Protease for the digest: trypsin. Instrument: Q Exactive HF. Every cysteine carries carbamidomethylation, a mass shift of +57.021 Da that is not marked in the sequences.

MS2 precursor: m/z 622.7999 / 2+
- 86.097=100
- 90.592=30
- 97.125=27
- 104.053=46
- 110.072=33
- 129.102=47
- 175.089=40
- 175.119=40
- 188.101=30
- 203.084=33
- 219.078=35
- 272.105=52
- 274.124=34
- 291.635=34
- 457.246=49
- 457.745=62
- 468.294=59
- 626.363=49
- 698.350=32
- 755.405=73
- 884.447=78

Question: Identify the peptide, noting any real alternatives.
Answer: MSAAEEASPPVR (confidence 99%)

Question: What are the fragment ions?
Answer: 175.12 is y1 | 468.29 is y4 | 626.36 is y6 | 755.41 is y7 | 884.45 is y8 | 219.08 is b2 | 272.11 is b3-H2O | 104.05 is imm. M

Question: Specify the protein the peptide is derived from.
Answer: Morphogenetic spore protein (Stage VI sporulation) (BATR1942_11825, A0ABN3ZAX3), residues 361 to 372.